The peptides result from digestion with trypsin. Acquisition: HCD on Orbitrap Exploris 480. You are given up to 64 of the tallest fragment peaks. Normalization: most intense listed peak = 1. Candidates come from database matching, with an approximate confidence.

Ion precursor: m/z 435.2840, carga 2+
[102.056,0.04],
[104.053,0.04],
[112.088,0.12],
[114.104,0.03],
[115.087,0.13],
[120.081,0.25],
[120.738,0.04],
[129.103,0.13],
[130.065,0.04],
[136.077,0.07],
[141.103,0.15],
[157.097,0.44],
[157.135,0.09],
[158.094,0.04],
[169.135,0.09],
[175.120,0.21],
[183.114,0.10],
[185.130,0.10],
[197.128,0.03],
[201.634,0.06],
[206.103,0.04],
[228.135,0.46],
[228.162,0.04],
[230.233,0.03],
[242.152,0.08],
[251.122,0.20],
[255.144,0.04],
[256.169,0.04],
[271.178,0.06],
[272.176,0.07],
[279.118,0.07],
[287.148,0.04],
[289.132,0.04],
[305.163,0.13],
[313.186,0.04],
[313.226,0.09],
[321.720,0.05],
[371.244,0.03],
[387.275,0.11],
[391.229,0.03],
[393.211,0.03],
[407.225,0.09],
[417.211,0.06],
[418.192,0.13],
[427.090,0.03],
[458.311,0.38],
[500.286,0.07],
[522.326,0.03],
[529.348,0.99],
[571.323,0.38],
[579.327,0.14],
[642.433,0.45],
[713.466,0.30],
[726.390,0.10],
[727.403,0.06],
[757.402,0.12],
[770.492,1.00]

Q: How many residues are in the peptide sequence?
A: Length: 9 residues.

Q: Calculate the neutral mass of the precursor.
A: From (m/z − 1.00728) × 2 we get 868.553 Da.

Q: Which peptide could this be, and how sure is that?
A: VGALAAVIR
ID confidence: high, 99%

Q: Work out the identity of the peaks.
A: y1 at 175.120, y3 at 387.275, y4 at 458.311, y5 at 529.348, y6 at 642.433, y6++ at 321.720, y7 at 713.466, y8 at 770.492, b2 at 157.097, b3 at 228.135, y1-NH3 at 158.094, y2-NH3 at 271.178, a2 at 129.103, AL-CO internal at 157.135, AL internal at 185.130, GAL internal at 242.152, ALA internal at 256.169, GALA internal at 313.186, imm R-NH3 at 112.088

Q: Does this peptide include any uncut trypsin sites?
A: Zero missed sites.

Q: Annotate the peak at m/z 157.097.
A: m/z 157.097 is b2: the first 2 residues (VG), charge 1+.